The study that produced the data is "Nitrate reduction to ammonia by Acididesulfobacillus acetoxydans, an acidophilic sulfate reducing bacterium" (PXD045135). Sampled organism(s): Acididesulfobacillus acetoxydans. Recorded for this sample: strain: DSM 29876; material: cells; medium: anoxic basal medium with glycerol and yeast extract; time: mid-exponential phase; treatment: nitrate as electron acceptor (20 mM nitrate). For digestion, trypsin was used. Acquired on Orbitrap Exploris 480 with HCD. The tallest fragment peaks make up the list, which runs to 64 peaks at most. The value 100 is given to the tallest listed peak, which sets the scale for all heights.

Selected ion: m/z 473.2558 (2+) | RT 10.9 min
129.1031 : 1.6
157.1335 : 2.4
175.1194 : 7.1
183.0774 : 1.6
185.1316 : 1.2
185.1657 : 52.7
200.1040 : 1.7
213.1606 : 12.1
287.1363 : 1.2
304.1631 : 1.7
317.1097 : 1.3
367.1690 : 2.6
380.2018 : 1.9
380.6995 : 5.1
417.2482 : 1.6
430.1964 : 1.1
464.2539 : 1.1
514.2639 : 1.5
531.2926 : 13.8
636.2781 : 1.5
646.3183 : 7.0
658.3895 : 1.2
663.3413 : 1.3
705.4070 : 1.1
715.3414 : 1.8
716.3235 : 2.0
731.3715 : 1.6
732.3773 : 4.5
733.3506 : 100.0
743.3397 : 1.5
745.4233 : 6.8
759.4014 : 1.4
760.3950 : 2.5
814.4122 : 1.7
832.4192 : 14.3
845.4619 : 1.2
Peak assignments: 175.1194 y1 +R; 304.1631 y2 +E; 417.2482 y3 +L; 531.2926 y4 +N; 646.3183 y5 +D; 733.3506 y6 +S; 832.4192 y7 +V; 213.1606 b2 +LV; 287.1363 y2-17; 514.2639 y4-17; 715.3414 y6-18; 716.3235 y6-17; 814.4122 y7-18; 185.1657 a2; 464.2539 precursor-18^2; 317.1097 int(SDN); 430.1964 int(SDNL)
Peptide call: LVSDNLER (prob. 0.99)
Theoretical neutral mass: 944.4927 Da; Error: +4.6 ppm; Share of listed intensity explained: 84%; Bonds covered: 7 of 7; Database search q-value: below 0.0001; From protein: CRISPR associated protein Cas6 (DEACI_0128, A0A8S0W543); Observed mass: 944.497 Da; Order not fixed by the main ion series: none